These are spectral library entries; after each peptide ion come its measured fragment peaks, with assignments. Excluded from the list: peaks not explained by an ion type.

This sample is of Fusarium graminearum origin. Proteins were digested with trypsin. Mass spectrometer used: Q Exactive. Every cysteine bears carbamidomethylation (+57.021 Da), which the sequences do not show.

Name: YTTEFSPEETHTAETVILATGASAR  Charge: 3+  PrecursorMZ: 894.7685
746.42   100 y8,
633.33   99 y7,
859.50   96 y9,
977.50   72 y19²⁺,
1360.76   59 y14,
1259.71   55 y13,
562.30   53 y6,
1095.05   52 y21²⁺ isotope,
237.12   51 a2,
1021.02   40 y20²⁺,
1188.66   38 y12,
461.25   36 y5,
1497.81   35 y15,
1094.55   35 y21²⁺,
265.12   33 b2,
1209.60   32 y23²⁺,
247.11   32 b2-H2O,
1059.63   29 y11,
348.16   28 b3-H2O,
958.58   28 y10,
231.10   27 internal TE,
968.50   23 y19-H2O²⁺,
185.09   17 internal SP,
1598.87   15 y16,
378.17   15 internal TEF,
477.20   14 b4-H2O,
1012.01   14 y20-H2O²⁺,
495.21   14 b4,
314.13   14 internal SPE,
203.10   13 internal TT,
1085.55   13 y21-H2O²⁺,
356.15   12 internal PEE,
1200.59   11 y23-H2O²⁺,
1159.07   11 y22²⁺,
1150.57   11 y22-NH3²⁺,
1150.06   10 y22-H2O²⁺,
749.40   10 y15²⁺,
239.11   9 internal TH,
213.09   8 internal TE-H2O,
740.40   8 y15-H2O²⁺,
594.25   8 internal PEETH,
333.19   7 y3
Reliability: 0.99

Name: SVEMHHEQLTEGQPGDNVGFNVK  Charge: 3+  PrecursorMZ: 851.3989
1046.53   100 y10,
523.77   39 y10²⁺,
564.32   26 y5,
489.71   26 b8²⁺,
978.41   23 b8,
587.77   22 b10-H2O²⁺,
949.48   20 y9,
1091.50   19 b9,
1506.67   16 b13,
777.43   13 y7,
546.25   12 b9²⁺,
721.31   11 b6,
1378.61   10 b12,
689.81   10 b12²⁺,
1174.54   10 b10-H2O,
187.11   9 b2,
652.29   9 b11-H2O²⁺,
661.30   9 b11²⁺,
231.10   9 internal TE,
1029.51   8 y10-NH3,
596.77   8 b10²⁺,
1231.61   8 y12,
753.84   8 b13²⁺,
483.22   7 internal PGDNV,
360.22   7 y3,
316.15   7 b3,
584.25   7 b5,
270.11   7 internal PGD,
384.15   7 internal PGDN,
663.38   7 y6,
1192.54   7 b10,
892.46   7 y8,
1321.59   6 b11,
507.29   6 y4,
186.09   5 internal GQ,
1157.56   4 y11-NH3,
1360.64   4 y13,
1063.50   4 a9,
693.32   4 a6,
1028.52   4 y10-H2O,
842.93   4 y16-H2O²⁺,
1214.58   4 y12-NH3,
319.14   4 internal GFN,
288.12   4 internal TEG,
556.26   3 a5,
246.18   3 y2,
578.79   3 y11-H2O²⁺
Reliability: 0.99